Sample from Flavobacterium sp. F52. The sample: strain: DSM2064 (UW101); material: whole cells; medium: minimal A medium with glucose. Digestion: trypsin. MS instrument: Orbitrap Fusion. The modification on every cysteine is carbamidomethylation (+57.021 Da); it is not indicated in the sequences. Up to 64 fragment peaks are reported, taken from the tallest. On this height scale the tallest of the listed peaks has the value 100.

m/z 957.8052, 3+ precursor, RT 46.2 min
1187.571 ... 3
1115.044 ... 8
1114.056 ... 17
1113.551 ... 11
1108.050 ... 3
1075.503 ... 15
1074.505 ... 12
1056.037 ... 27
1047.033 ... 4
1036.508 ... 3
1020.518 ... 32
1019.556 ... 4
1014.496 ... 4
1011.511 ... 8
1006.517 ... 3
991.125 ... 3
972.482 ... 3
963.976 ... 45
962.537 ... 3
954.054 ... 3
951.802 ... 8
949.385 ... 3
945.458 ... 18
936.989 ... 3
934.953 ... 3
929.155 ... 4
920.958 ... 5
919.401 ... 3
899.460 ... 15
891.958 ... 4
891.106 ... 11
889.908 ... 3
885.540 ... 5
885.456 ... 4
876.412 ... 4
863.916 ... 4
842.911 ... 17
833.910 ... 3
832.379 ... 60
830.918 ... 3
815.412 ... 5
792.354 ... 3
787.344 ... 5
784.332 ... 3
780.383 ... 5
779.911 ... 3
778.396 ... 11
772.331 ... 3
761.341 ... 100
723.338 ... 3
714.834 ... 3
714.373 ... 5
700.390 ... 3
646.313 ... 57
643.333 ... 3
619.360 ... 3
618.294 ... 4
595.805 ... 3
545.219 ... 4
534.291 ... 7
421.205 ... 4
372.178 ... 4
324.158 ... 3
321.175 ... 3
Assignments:
y6+ 646.313
y7+ +D 761.341
y8+ +A 832.379
y9+ +I 945.458
y10+ +E 1074.505
y13++ +EEL 723.338
b6+ 545.219
b8+ +LE 787.344
b15++ 778.396
b16++ +E 842.911
b17++ +L 899.460
b18++ +E 963.976
b19++ +I 1020.518
b20++ +A 1056.037
b21++ +D 1113.551
y13-NH3++ 714.834
b16-H2O++ 833.910
b19-H2O++ 1011.511
b20-H2O++ 1047.033
precursor-H2O+++ 951.802
int IEE 372.178
y10+ M+1 1075.503
b21++ M+1 1114.056
Call: SLGN(deam)GDLEDVKALIEELEIADPETGSR
How sure: 80%